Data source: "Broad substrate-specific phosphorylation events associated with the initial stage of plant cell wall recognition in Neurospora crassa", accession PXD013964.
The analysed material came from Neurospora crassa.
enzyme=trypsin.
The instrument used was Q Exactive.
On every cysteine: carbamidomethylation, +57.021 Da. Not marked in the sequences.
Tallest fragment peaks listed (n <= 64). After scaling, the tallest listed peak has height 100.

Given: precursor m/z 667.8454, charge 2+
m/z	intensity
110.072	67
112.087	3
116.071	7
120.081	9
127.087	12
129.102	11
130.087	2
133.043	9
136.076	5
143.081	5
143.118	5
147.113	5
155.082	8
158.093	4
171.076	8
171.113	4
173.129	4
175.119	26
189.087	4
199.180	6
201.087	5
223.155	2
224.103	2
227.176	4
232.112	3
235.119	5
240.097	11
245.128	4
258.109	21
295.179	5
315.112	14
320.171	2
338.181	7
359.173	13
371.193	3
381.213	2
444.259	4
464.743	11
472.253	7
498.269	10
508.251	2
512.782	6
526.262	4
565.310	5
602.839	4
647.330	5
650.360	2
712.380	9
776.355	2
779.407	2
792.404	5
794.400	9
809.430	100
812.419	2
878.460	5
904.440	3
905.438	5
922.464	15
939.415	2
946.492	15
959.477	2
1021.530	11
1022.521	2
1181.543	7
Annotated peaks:
y(1) +R: 175.119
y(2) +Y: 338.181
y(4) +NI: 565.310
y(5) +F: 712.380
y(6) +P: 809.430
y(7) +H: 946.492
b(2) +ST: 189.087
b(5) +SLH: 526.262
y(1)-17: 158.093
y(2)-18: 320.171
y(6)-17: 792.404
b(2)-18: 171.076
b(3)-18: 258.109
b(4)-18: 371.193
b(5)-18: 508.251
a(5): 498.269
int(HP): 235.119
int(PF): 245.128
int(PFN): 359.173
int(PFNI): 472.253
imm. H: 110.072
imm. R-17: 112.087
imm. F: 120.081
imm. Y: 136.076
Proposed sequence: STSLHPFNIYR 99%
Modifications: none
Molecular formula: C61H91N17O17
Theoretical neutral mass: 1333.6779 Da
Mass error: -1.2 ppm
Source protein: Anthranilate synthase component I (trp-2, F5HB18)
Location: 273-283